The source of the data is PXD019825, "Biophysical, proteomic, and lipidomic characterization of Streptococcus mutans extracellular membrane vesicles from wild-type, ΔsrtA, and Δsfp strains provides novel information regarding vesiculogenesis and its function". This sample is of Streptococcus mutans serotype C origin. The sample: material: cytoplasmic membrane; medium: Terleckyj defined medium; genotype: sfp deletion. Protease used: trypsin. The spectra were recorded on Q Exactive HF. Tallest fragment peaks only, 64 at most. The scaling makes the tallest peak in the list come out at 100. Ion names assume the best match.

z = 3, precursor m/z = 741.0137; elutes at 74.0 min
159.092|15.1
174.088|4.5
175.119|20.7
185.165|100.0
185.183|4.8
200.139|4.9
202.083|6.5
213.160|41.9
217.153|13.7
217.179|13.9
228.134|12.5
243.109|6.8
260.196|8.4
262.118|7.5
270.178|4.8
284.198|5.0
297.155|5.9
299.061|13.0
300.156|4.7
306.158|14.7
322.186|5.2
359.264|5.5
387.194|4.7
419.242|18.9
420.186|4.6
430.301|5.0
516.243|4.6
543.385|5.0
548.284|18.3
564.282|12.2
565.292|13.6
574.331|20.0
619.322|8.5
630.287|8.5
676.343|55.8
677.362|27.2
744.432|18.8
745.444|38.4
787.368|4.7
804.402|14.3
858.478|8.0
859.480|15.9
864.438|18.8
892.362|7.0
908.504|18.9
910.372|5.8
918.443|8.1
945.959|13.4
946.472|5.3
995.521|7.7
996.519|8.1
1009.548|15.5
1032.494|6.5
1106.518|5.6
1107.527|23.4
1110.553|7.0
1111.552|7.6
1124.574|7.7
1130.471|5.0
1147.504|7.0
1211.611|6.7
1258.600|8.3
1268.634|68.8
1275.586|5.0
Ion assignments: 676.343 [y6], 175.119 [y1], 419.242 [y3], 548.284 [y4], 306.158 [y2], 804.402 [y7], 228.134 [b2], 619.322 [y5], 630.287 [b6-NH3], 918.443 [y8], 1147.504 [y10], 1032.494 [y9], 297.155 [b3-H2O], 946.472 [b9], 1275.586 [y11], 200.139 [a2], 300.156 [int IGE], 787.368 [y7-NH3], 420.186 [int NSAF], 516.243 [b5-NH3]
Best candidate: LNSAFNIGEQDNNQGAELMR
Certainty: secure
Not ruled out: none in contention
Modifications: none; Monoisotopic mass: 2220.0229 Da; Error: -1.7 ppm; Intensity explained: 26%; Backbone bonds with an ion: 12 of 19; Protein match: Regulatory protein MsrR (IGS65_004160, A0AAX1K4H7); Organism: Streptococcus mutans; Precursor neutral mass: 2220.019 Da; Order not fixed by the main ion series: L1-N2, S3-E9